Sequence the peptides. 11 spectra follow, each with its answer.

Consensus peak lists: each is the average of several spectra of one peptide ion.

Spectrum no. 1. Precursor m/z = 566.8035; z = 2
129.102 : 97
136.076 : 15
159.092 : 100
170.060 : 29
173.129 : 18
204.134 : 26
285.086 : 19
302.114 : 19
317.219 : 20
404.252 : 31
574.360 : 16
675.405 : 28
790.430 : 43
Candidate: GVWDTAVSLGK
Confidence: high, 99%
Assigned peaks:
129.102 : 97 (a2)
136.076 : 15 (unassigned)
159.092 : 100 (immonium W)
170.060 : 29 (unassigned)
173.129 : 18 (unassigned)
204.134 : 26 (y2)
285.086 : 19 (unassigned)
302.114 : 19 (int(WD))
317.219 : 20 (y3)
404.252 : 31 (y4)
574.360 : 16 (y6)
675.405 : 28 (y7)
790.430 : 43 (y8)

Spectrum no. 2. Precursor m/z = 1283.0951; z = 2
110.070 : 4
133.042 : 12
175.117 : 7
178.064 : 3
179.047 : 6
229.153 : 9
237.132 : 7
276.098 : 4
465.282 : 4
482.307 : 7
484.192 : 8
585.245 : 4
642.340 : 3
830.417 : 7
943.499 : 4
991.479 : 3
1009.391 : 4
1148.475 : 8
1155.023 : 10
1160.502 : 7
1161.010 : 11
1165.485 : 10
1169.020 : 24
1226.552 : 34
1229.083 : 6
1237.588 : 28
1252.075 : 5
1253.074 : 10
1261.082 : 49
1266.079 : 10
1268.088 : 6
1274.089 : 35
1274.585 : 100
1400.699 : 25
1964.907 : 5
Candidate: VSC[+57.0215]HTTC[+57.0215]YRPTC[+57.0215]VISTC[+57.0215]PRPL
Confidence: fairly high, 90%
Assigned peaks:
110.070 : 4 (immonium H)
133.042 : 12 (immonium C(cam))
175.117 : 7 (unassigned)
178.064 : 3 (unassigned)
179.047 : 6 (unassigned)
229.153 : 9 (y2)
237.132 : 7 (unassigned)
276.098 : 4 (unassigned)
465.282 : 4 (y4-NH3)
482.307 : 7 (y4)
484.192 : 8 (b4)
585.245 : 4 (b5)
642.340 : 3 (y5)
830.417 : 7 (y7)
943.499 : 4 (y8)
991.479 : 3 (unassigned)
1009.391 : 4 (b8)
1148.475 : 8 (unassigned)
1155.023 : 10 (unassigned)
1160.502 : 7 (b19-NH3²⁺)
1161.010 : 11 (b19-NH3²⁺ M+1)
1165.485 : 10 (b9)
1169.020 : 24 (b19²⁺)
1226.552 : 34 (unassigned)
1229.083 : 6 (unassigned)
1237.588 : 28 (unassigned)
1252.075 : 5 (unassigned)
1253.074 : 10 (unassigned)
1261.082 : 49 (unassigned)
1266.079 : 10 (unassigned)
1268.088 : 6 (unassigned)
1274.089 : 35 (parent-H2O²⁺)
1274.585 : 100 (parent-NH3²⁺)
1400.699 : 25 (y12)
1964.907 : 5 (unassigned)

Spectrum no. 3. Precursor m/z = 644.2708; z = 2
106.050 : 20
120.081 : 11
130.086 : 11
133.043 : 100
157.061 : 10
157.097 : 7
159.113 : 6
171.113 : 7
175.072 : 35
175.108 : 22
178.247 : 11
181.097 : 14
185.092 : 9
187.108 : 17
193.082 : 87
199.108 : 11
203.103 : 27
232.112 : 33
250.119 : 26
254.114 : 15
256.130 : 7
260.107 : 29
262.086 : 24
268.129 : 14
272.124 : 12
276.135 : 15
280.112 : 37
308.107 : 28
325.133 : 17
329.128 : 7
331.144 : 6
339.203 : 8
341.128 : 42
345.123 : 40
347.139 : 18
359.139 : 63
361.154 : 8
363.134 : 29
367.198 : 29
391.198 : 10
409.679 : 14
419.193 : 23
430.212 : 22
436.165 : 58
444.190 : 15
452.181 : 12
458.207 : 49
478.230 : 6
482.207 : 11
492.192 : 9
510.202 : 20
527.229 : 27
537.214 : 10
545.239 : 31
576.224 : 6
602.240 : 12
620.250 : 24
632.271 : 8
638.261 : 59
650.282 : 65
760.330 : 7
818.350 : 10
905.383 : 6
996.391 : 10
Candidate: TTC[+57.0215]FQPTC[+57.0215]VSS
Confidence: high, 99%
Assigned peaks:
106.050 : 20 (y1)
120.081 : 11 (immonium F)
130.086 : 11 (unassigned)
133.043 : 100 (immonium C(cam))
157.061 : 10 (unassigned)
157.097 : 7 (unassigned)
159.113 : 6 (unassigned)
171.113 : 7 (unassigned)
175.072 : 35 (y2-H2O)
175.108 : 22 (a2)
178.247 : 11 (unassigned)
181.097 : 14 (unassigned)
185.092 : 9 (b2-H2O)
187.108 : 17 (unassigned)
193.082 : 87 (y2)
199.108 : 11 (unassigned)
203.103 : 27 (b2)
232.112 : 33 (unassigned)
250.119 : 26 (unassigned)
254.114 : 15 (unassigned)
256.130 : 7 (unassigned)
260.107 : 29 (unassigned)
262.086 : 24 (unassigned)
268.129 : 14 (unassigned)
272.124 : 12 (unassigned)
276.135 : 15 (unassigned)
280.112 : 37 (unassigned)
308.107 : 28 (unassigned)
325.133 : 17 (unassigned)
329.128 : 7 (int(C[+57.0215]VS-H2O))
331.144 : 6 (unassigned)
339.203 : 8 (unassigned)
341.128 : 42 (int(PTC[+57.0215]-H2O))
345.123 : 40 (b3-H2O)
347.139 : 18 (int(C[+57.0215]VS))
359.139 : 63 (int(PTC[+57.0215]))
361.154 : 8 (int(TC[+57.0215]V))
363.134 : 29 (b3)
367.198 : 29 (unassigned)
391.198 : 10 (unassigned)
409.679 : 14 (unassigned)
419.193 : 23 (unassigned)
430.212 : 22 (unassigned)
436.165 : 58 (int(C[+57.0215]FQ))
444.190 : 15 (unassigned)
452.181 : 12 (y4)
458.207 : 49 (int(PTC[+57.0215]V))
478.230 : 6 (unassigned)
482.207 : 11 (a4)
492.192 : 9 (b4-H2O)
510.202 : 20 (b4)
527.229 : 27 (unassigned)
537.214 : 10 (int(TC[+57.0215]FQ))
545.239 : 31 (int(PTC[+57.0215]VS))
576.224 : 6 (unassigned)
602.240 : 12 (unassigned)
620.250 : 24 (b5-H2O)
632.271 : 8 (y6-H2O)
638.261 : 59 (b5)
650.282 : 65 (y6)
760.330 : 7 (y7-H2O)
818.350 : 10 (b7-H2O)
905.383 : 6 (unassigned)
996.391 : 10 (b8)

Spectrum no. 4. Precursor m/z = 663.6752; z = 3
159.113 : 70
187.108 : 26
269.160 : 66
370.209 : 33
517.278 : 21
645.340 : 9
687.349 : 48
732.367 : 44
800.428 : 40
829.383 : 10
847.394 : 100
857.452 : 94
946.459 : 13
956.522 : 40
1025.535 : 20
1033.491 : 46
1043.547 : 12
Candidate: KLGC[+57.0215]EVLGVSVDSQFTHL
Confidence: high, 99%
Assigned peaks:
159.113 : 70 (int(VS-CO))
187.108 : 26 (int(VS))
269.160 : 66 (y2)
370.209 : 33 (y3)
517.278 : 21 (y4)
645.340 : 9 (y5)
687.349 : 48 (b6)
732.367 : 44 (y6)
800.428 : 40 (b7)
829.383 : 10 (y7-H2O)
847.394 : 100 (y7)
857.452 : 94 (b8)
946.459 : 13 (y8)
956.522 : 40 (b9)
1025.535 : 20 (b10-H2O)
1033.491 : 46 (y9)
1043.547 : 12 (b10)

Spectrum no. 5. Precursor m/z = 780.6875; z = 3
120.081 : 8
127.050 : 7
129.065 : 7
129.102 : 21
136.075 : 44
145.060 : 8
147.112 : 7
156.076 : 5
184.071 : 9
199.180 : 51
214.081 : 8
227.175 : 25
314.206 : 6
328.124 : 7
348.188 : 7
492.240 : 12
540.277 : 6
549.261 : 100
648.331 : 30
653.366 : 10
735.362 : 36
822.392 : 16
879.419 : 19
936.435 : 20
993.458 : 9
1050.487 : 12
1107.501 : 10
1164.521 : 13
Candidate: IISGGGSVC[+57.0215]GGGSSGGGGGGSSVGGSGSGK
Confidence: high, 99%
Assigned peaks:
120.081 : 8 (unassigned)
127.050 : 7 (int(SG-H2O))
129.065 : 7 (unassigned)
129.102 : 21 (y1-H2O)
136.075 : 44 (unassigned)
145.060 : 8 (int(SG))
147.112 : 7 (y1)
156.076 : 5 (unassigned)
184.071 : 9 (unassigned)
199.180 : 51 (a2)
214.081 : 8 (unassigned)
227.175 : 25 (b2)
314.206 : 6 (b3)
328.124 : 7 (unassigned)
348.188 : 7 (y4)
492.240 : 12 (y6)
540.277 : 6 (unassigned)
549.261 : 100 (y7)
648.331 : 30 (y8)
653.366 : 10 (b8-H2O)
735.362 : 36 (y9)
822.392 : 16 (y10)
879.419 : 19 (y11)
936.435 : 20 (y12)
993.458 : 9 (y13)
1050.487 : 12 (y14)
1107.501 : 10 (y15)
1164.521 : 13 (y16)

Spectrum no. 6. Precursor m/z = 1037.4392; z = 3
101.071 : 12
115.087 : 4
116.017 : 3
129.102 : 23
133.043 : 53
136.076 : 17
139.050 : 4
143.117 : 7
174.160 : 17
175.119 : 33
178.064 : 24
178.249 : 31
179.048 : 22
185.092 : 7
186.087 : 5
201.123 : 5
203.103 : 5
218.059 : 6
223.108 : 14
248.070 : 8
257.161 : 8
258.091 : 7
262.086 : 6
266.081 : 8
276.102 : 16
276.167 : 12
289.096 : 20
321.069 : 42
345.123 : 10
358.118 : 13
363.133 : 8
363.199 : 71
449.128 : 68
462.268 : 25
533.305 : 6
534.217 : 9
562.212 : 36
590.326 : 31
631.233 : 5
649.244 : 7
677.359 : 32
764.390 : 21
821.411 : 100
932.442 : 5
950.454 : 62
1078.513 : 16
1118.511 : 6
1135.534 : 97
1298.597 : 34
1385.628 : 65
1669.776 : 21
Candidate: C[+57.0215]C[+57.0215]QISSC[+57.0215]GTGC[+57.0215]GIGGGISYGQEGSSGAVSTR
Confidence: high, 99%
Assigned peaks:
101.071 : 12 (immonium Q)
115.087 : 4 (unassigned)
116.017 : 3 (unassigned)
129.102 : 23 (unassigned)
133.043 : 53 (a1)
136.076 : 17 (immonium Y)
139.050 : 4 (unassigned)
143.117 : 7 (unassigned)
174.160 : 17 (unassigned)
175.119 : 33 (y1)
178.064 : 24 (unassigned)
178.249 : 31 (unassigned)
179.048 : 22 (unassigned)
185.092 : 7 (unassigned)
186.087 : 5 (int(GQ))
201.123 : 5 (int(IS))
203.103 : 5 (unassigned)
218.059 : 6 (int(C[+57.0215]G))
223.108 : 14 (unassigned)
248.070 : 8 (int(SC[+57.0215]))
257.161 : 8 (unassigned)
258.091 : 7 (unassigned)
262.086 : 6 (unassigned)
266.081 : 8 (unassigned)
276.102 : 16 (unassigned)
276.167 : 12 (y2)
289.096 : 20 (int(C[+57.0215]Q))
321.069 : 42 (b2)
345.123 : 10 (unassigned)
358.118 : 13 (unassigned)
363.133 : 8 (unassigned)
363.199 : 71 (y3)
449.128 : 68 (b3)
462.268 : 25 (y4)
533.305 : 6 (y5)
534.217 : 9 (a4)
562.212 : 36 (b4)
590.326 : 31 (y6)
631.233 : 5 (b5-H2O)
649.244 : 7 (b5)
677.359 : 32 (y7)
764.390 : 21 (y8)
821.411 : 100 (y9)
932.442 : 5 (y10-H2O)
950.454 : 62 (y10)
1078.513 : 16 (y11)
1118.511 : 6 (y12-NH3)
1135.534 : 97 (y12)
1298.597 : 34 (y13)
1385.628 : 65 (y14)
1669.776 : 21 (y18)

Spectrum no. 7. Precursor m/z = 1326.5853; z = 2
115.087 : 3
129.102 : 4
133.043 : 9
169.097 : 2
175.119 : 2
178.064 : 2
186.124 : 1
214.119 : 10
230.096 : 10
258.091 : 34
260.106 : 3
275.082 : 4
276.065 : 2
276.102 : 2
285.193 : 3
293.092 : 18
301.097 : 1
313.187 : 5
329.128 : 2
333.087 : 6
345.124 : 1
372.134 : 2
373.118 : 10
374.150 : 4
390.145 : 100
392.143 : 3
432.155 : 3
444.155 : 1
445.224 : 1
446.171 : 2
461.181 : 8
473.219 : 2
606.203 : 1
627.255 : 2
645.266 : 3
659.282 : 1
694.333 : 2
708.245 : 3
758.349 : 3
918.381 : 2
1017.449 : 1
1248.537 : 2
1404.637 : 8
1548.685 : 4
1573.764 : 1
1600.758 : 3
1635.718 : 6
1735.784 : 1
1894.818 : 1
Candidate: GGVVC[+57.0215]GDLC[+57.0215]VSGSRPVTGSVC[+57.0215]SAPC[+57.0215]N
Confidence: high, 99%
Assigned peaks:
115.087 : 3 (unassigned)
129.102 : 4 (unassigned)
133.043 : 9 (immonium C(cam))
169.097 : 2 (int(AP))
175.119 : 2 (unassigned)
178.064 : 2 (unassigned)
186.124 : 1 (a3)
214.119 : 10 (b3)
230.096 : 10 (int(PC[+57.0215]-CO))
258.091 : 34 (int(PC[+57.0215]))
260.106 : 3 (int(VC[+57.0215]))
275.082 : 4 (y2-H2O)
276.065 : 2 (y2-NH3)
276.102 : 2 (unassigned)
285.193 : 3 (a4)
293.092 : 18 (y2)
301.097 : 1 (unassigned)
313.187 : 5 (b4)
329.128 : 2 (int(APC[+57.0215]))
333.087 : 6 (int(C[+57.0215]GD))
345.124 : 1 (unassigned)
372.134 : 2 (y3-H2O)
373.118 : 10 (y3-NH3)
374.150 : 4 (unassigned)
390.145 : 100 (y3)
392.143 : 3 (unassigned)
432.155 : 3 (int(VC[+57.0215]GD))
444.155 : 1 (y4-NH3)
445.224 : 1 (a5)
446.171 : 2 (int(C[+57.0215]GDL))
461.181 : 8 (y4)
473.219 : 2 (b5)
606.203 : 1 (unassigned)
627.255 : 2 (b7-H2O)
645.266 : 3 (b7)
659.282 : 1 (unassigned)
694.333 : 2 (unassigned)
708.245 : 3 (y6)
758.349 : 3 (b8)
918.381 : 2 (b9)
1017.449 : 1 (b10)
1248.537 : 2 (b13)
1404.637 : 8 (b14)
1548.685 : 4 (y15)
1573.764 : 1 (unassigned)
1600.758 : 3 (b16)
1635.718 : 6 (y16)
1735.784 : 1 (unassigned)
1894.818 : 1 (y18)

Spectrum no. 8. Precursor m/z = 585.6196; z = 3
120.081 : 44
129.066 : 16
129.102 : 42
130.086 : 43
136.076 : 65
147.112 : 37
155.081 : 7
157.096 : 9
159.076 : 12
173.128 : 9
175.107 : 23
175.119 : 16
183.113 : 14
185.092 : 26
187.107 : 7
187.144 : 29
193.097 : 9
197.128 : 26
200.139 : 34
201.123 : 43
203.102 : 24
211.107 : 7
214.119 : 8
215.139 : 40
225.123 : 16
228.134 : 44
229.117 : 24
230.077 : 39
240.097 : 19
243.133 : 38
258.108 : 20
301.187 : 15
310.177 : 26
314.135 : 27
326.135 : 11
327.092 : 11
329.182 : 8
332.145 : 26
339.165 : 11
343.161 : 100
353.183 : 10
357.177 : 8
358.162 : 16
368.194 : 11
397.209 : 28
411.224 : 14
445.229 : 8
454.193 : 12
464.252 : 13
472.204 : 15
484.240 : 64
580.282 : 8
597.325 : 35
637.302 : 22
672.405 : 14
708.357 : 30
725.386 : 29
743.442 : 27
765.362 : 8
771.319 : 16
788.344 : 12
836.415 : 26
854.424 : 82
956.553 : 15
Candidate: TTEIDNNIEQISSYK
Confidence: high, 99%
Assigned peaks:
120.081 : 44 (unassigned)
129.066 : 16 (unassigned)
129.102 : 42 (y1-H2O)
130.086 : 43 (y1-NH3)
136.076 : 65 (immonium Y)
147.112 : 37 (y1)
155.081 : 7 (unassigned)
157.096 : 9 (unassigned)
159.076 : 12 (unassigned)
173.128 : 9 (int(IS-CO))
175.107 : 23 (a2)
175.119 : 16 (unassigned)
183.113 : 14 (int(IS-H2O))
185.092 : 26 (b2-H2O)
187.107 : 7 (unassigned)
187.144 : 29 (unassigned)
193.097 : 9 (unassigned)
197.128 : 26 (unassigned)
200.139 : 34 (int(NI-CO))
201.123 : 43 (int(IS))
203.102 : 24 (b2)
211.107 : 7 (unassigned)
214.119 : 8 (unassigned)
215.139 : 40 (int(EI-CO))
225.123 : 16 (int(EI-H2O))
228.134 : 44 (int(NI))
229.117 : 24 (int(ID))
230.077 : 39 (int(DN))
240.097 : 19 (int(EQ-H2O))
243.133 : 38 (int(EI))
258.108 : 20 (int(EQ))
301.187 : 15 (unassigned)
310.177 : 26 (y2)
314.135 : 27 (b3-H2O)
326.135 : 11 (unassigned)
327.092 : 11 (unassigned)
329.182 : 8 (int(QIS))
332.145 : 26 (b3)
339.165 : 11 (int(NIE-H2O))
343.161 : 100 (int(IDN))
353.183 : 10 (unassigned)
357.177 : 8 (int(NIE))
358.162 : 16 (int(EID))
368.194 : 11 (unassigned)
397.209 : 28 (y3)
411.224 : 14 (unassigned)
445.229 : 8 (b4)
454.193 : 12 (unassigned)
464.252 : 13 (unassigned)
472.204 : 15 (int(EIDN))
484.240 : 64 (y4)
580.282 : 8 (unassigned)
597.325 : 35 (y5)
637.302 : 22 (unassigned)
672.405 : 14 (unassigned)
708.357 : 30 (y6-NH3)
725.386 : 29 (y6)
743.442 : 27 (unassigned)
765.362 : 8 (unassigned)
771.319 : 16 (b7-NH3)
788.344 : 12 (b7)
836.415 : 26 (y7-H2O)
854.424 : 82 (y7)
956.553 : 15 (unassigned)

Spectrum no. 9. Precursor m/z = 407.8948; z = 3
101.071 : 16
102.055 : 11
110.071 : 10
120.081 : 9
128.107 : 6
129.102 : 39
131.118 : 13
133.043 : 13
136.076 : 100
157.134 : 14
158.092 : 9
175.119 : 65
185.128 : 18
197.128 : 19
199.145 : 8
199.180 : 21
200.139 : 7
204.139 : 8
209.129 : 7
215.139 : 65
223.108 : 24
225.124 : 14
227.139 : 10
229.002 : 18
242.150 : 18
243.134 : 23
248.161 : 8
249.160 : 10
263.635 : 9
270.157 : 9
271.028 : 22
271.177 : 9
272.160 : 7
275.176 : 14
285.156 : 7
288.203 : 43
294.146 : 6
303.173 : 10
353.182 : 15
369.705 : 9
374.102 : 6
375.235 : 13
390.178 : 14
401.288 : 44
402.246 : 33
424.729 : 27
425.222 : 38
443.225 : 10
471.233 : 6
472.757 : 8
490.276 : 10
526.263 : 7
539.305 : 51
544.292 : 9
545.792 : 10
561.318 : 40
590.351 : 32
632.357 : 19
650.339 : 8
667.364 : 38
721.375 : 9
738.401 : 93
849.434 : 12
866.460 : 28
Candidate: IELQAQHNLR
Confidence: high, 99%
Assigned peaks:
101.071 : 16 (immonium Q)
102.055 : 11 (immonium E)
110.071 : 10 (immonium H)
120.081 : 9 (unassigned)
128.107 : 6 (unassigned)
129.102 : 39 (unassigned)
131.118 : 13 (unassigned)
133.043 : 13 (unassigned)
136.076 : 100 (unassigned)
157.134 : 14 (unassigned)
158.092 : 9 (y1-NH3)
175.119 : 65 (y1)
185.128 : 18 (unassigned)
197.128 : 19 (unassigned)
199.145 : 8 (unassigned)
199.180 : 21 (unassigned)
200.139 : 7 (unassigned)
204.139 : 8 (unassigned)
209.129 : 7 (unassigned)
215.139 : 65 (a2)
223.108 : 24 (unassigned)
225.124 : 14 (b2-H2O)
227.139 : 10 (unassigned)
229.002 : 18 (unassigned)
242.150 : 18 (int(LQ))
243.134 : 23 (b2)
248.161 : 8 (unassigned)
249.160 : 10 (unassigned)
263.635 : 9 (unassigned)
270.157 : 9 (y4²⁺)
271.028 : 22 (unassigned)
271.177 : 9 (y2-NH3)
272.160 : 7 (unassigned)
275.176 : 14 (unassigned)
285.156 : 7 (unassigned)
288.203 : 43 (y2)
294.146 : 6 (unassigned)
303.173 : 10 (unassigned)
353.182 : 15 (unassigned)
369.705 : 9 (y6²⁺)
374.102 : 6 (unassigned)
375.235 : 13 (unassigned)
390.178 : 14 (unassigned)
401.288 : 44 (unassigned)
402.246 : 33 (y3)
424.729 : 27 (unassigned)
425.222 : 38 (y7-NH3²⁺)
443.225 : 10 (unassigned)
471.233 : 6 (unassigned)
472.757 : 8 (unassigned)
490.276 : 10 (y8²⁺)
526.263 : 7 (unassigned)
539.305 : 51 (y4)
544.292 : 9 (unassigned)
545.792 : 10 (y9-H2O²⁺)
561.318 : 40 (unassigned)
590.351 : 32 (unassigned)
632.357 : 19 (unassigned)
650.339 : 8 (y5-NH3)
667.364 : 38 (y5)
721.375 : 9 (y6-NH3)
738.401 : 93 (y6)
849.434 : 12 (y7-NH3)
866.460 : 28 (y7)

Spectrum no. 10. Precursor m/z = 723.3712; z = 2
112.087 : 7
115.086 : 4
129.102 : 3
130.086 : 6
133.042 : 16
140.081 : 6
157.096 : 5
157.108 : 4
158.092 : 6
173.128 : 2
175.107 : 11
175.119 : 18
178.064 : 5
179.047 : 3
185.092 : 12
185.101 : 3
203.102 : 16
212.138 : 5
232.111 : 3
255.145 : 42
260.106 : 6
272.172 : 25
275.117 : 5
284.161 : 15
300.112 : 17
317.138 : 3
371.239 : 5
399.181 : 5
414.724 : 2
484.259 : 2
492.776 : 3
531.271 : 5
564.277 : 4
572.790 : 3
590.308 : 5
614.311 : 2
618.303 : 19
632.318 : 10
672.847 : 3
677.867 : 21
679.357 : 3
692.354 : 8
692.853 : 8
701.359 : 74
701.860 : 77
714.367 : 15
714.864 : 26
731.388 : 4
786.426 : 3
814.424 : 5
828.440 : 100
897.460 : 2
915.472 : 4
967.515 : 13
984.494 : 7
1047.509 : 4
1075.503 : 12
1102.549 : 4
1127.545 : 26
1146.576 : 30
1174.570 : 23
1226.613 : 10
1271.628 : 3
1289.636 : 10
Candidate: TTVC[+57.0215]RPVTC[+57.0215]VPR
Confidence: high, 99%
Assigned peaks:
112.087 : 7 (immonium R-NH3)
115.086 : 4 (unassigned)
129.102 : 3 (unassigned)
130.086 : 6 (unassigned)
133.042 : 16 (immonium C(cam))
140.081 : 6 (unassigned)
157.096 : 5 (unassigned)
157.108 : 4 (y1-H2O)
158.092 : 6 (y1-NH3)
173.128 : 2 (unassigned)
175.107 : 11 (a2)
175.119 : 18 (y1)
178.064 : 5 (unassigned)
179.047 : 3 (unassigned)
185.092 : 12 (b2-H2O)
185.101 : 3 (unassigned)
203.102 : 16 (b2)
212.138 : 5 (unassigned)
232.111 : 3 (int(VC[+57.0215]-CO))
255.145 : 42 (y2-NH3)
260.106 : 6 (int(VC[+57.0215]))
272.172 : 25 (y2)
275.117 : 5 (unassigned)
284.161 : 15 (b3-H2O)
300.112 : 17 (unassigned)
317.138 : 3 (int(C[+57.0215]R))
371.239 : 5 (y3)
399.181 : 5 (unassigned)
414.724 : 2 (y7²⁺)
484.259 : 2 (y8-NH3²⁺)
492.776 : 3 (y8²⁺)
531.271 : 5 (y4)
564.277 : 4 (y9-NH3²⁺)
572.790 : 3 (y9²⁺)
590.308 : 5 (a5)
614.311 : 2 (y5-H2O)
618.303 : 19 (b5)
632.318 : 10 (y5)
672.847 : 3 (y11²⁺)
677.867 : 21 (unassigned)
679.357 : 3 (unassigned)
692.354 : 8 (unassigned)
692.853 : 8 (unassigned)
701.359 : 74 (unassigned)
701.860 : 77 (unassigned)
714.367 : 15 (parent-H2O²⁺)
714.864 : 26 (parent-NH3²⁺)
731.388 : 4 (y6)
786.426 : 3 (a7)
814.424 : 5 (b7)
828.440 : 100 (y7)
897.460 : 2 (b8-H2O)
915.472 : 4 (b8)
967.515 : 13 (y8-NH3)
984.494 : 7 (unassigned)
1047.509 : 4 (a9)
1075.503 : 12 (b9)
1102.549 : 4 (unassigned)
1127.545 : 26 (y9-NH3)
1146.576 : 30 (a10)
1174.570 : 23 (b10)
1226.613 : 10 (y10-NH3)
1271.628 : 3 (b11)
1289.636 : 10 (unassigned)

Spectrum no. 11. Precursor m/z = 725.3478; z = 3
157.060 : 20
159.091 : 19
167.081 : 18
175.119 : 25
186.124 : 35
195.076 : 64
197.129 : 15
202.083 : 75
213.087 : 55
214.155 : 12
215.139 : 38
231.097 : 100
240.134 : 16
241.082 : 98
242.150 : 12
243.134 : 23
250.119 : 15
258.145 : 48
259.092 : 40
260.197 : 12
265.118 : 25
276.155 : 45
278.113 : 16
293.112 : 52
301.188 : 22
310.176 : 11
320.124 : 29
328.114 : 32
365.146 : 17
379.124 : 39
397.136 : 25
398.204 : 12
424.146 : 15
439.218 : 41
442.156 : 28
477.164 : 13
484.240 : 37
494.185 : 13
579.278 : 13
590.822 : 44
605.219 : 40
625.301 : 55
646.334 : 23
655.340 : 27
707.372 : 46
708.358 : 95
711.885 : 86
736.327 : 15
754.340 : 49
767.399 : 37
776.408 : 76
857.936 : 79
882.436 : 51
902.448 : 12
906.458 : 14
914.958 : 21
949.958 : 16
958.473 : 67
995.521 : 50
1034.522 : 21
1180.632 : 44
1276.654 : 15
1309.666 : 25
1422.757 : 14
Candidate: EESNYELEGKIKEWYEK
Confidence: high, 99%
Assigned peaks:
157.060 : 20 (unassigned)
159.091 : 19 (immonium W)
167.081 : 18 (unassigned)
175.119 : 25 (unassigned)
186.124 : 35 (int(GK))
195.076 : 64 (unassigned)
197.129 : 15 (unassigned)
202.083 : 75 (int(SN))
213.087 : 55 (unassigned)
214.155 : 12 (unassigned)
215.139 : 38 (int(EL-CO))
231.097 : 100 (a2)
240.134 : 16 (unassigned)
241.082 : 98 (b2-H2O)
242.150 : 12 (unassigned)
243.134 : 23 (int(EL))
250.119 : 15 (int(NY-CO))
258.145 : 48 (y2-H2O)
259.092 : 40 (b2)
260.197 : 12 (unassigned)
265.118 : 25 (int(YE-CO))
276.155 : 45 (y2)
278.113 : 16 (int(NY))
293.112 : 52 (int(YE))
301.188 : 22 (unassigned)
310.176 : 11 (unassigned)
320.124 : 29 (unassigned)
328.114 : 32 (b3-H2O)
365.146 : 17 (int(SNY))
379.124 : 39 (unassigned)
397.136 : 25 (unassigned)
398.204 : 12 (unassigned)
424.146 : 15 (unassigned)
439.218 : 41 (y3)
442.156 : 28 (b4-H2O)
477.164 : 13 (unassigned)
484.240 : 37 (unassigned)
494.185 : 13 (int(ESNY))
579.278 : 13 (unassigned)
590.822 : 44 (y9²⁺)
605.219 : 40 (b5-H2O)
625.301 : 55 (y4)
646.334 : 23 (y10-H2O²⁺)
655.340 : 27 (y10²⁺)
707.372 : 46 (unassigned)
708.358 : 95 (unassigned)
711.885 : 86 (y11²⁺)
736.327 : 15 (y5-H2O)
754.340 : 49 (y5)
767.399 : 37 (y12-H2O²⁺)
776.408 : 76 (y12²⁺)
857.936 : 79 (y13²⁺)
882.436 : 51 (y6)
902.448 : 12 (unassigned)
906.458 : 14 (unassigned)
914.958 : 21 (y14²⁺)
949.958 : 16 (unassigned)
958.473 : 67 (y15²⁺)
995.521 : 50 (y7)
1034.522 : 21 (unassigned)
1180.632 : 44 (y9)
1276.654 : 15 (unassigned)
1309.666 : 25 (y10)
1422.757 : 14 (y11)

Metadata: Sample source (organism): Homo sapiens. Precursors were fragmented using HCD.